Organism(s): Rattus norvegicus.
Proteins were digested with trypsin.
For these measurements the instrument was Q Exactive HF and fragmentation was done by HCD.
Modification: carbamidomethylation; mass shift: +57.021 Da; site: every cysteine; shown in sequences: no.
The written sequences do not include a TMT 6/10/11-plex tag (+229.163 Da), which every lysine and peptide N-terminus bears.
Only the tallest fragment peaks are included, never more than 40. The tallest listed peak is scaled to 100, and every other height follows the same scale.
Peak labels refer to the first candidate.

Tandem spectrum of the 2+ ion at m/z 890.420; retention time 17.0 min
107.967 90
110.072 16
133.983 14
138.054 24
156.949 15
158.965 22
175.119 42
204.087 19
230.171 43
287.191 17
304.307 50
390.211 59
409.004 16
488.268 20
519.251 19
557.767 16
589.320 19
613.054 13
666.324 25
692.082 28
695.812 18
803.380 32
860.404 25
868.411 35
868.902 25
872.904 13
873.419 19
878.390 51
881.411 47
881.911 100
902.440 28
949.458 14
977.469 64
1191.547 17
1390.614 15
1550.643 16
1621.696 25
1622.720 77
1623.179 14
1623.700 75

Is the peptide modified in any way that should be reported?
No.

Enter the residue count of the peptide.
A total of 13 residues.

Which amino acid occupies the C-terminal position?
It is arginine (R).

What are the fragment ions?
  175.119 y1
  390.211 y3
  519.251 y4
  666.324 y5
  803.380 y6
  902.440 y7
  287.191 b1
  488.268 b3
  589.320 b4
  878.390 b6
  977.469 b7
  557.767 b8++
  1390.614 b10
  695.812 b10++
  949.458 a7
  881.411 p-H2O++
  881.911 p-NH3++
  110.072 imm. H
  230.171 tag ion

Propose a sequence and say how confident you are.
GSNTCEVHFENTR
ID confidence: 99%

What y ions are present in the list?
y1, y3, y4, y5, y6 and y7.

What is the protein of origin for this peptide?
Complex I assembly factor ACAD9, mitochondrial (Acad9, B1WC61), residues 271 to 283.

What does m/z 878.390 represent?
m/z: 878.390 | Ion: b6 | Description: the first 6 residues (GSNTCE), charge 1+

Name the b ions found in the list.
b1, b3, b4, b6, b7, b8 and b10.